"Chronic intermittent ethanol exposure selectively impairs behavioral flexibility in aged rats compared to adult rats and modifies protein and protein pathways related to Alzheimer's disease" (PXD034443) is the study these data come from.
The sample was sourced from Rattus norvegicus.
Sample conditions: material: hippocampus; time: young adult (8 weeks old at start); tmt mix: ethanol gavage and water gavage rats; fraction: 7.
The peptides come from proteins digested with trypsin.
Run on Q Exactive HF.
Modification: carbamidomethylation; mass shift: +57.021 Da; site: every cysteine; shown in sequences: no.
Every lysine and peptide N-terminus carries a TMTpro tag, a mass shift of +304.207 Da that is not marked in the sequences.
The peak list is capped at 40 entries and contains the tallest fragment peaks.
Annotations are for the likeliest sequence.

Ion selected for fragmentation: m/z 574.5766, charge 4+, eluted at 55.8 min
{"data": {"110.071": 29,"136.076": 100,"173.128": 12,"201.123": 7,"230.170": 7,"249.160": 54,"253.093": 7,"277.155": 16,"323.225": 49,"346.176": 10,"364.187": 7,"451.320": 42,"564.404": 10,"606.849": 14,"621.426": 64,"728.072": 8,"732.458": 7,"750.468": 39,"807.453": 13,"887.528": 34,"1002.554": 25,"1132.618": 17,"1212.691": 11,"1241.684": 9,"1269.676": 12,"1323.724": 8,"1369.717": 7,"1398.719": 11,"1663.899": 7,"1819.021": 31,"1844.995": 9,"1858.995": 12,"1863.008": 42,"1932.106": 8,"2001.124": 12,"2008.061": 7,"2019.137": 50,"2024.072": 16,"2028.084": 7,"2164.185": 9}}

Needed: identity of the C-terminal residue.
Lysine [K].

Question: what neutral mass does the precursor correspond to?
2294.277 Da, the result of (m/z minus 1.00728) times 4.

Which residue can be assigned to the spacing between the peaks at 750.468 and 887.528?
Here the gap is 137.060, a match for histidine (H) with its residue mass of 137.059.

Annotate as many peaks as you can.
136.076 is immonium Y | 621.426 is y3 | 451.320 is y1 | 750.468 is y4 | 887.528 is y5 | 110.071 is immonium H | 1002.554 is y6 | 606.849 is y8²⁺ | 173.128 is int SL-CO | 1212.691 is y8 | 564.404 is y2 | 346.176 is int YSL-H2O | 1323.724 is y9-NH3 | 732.458 is y4-H2O | 364.187 is int YSL | 201.123 is int SL | 253.093 is int DH

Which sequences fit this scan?
IYSLSSQPIDHEGIK
Est. probability: 0.99

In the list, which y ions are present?
y1, y2, y3, y4, y5, y6 and y8.

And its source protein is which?
Phosphofurin acidic cluster sorting protein 1 (Pacs1, O88588), residues 248 to 262.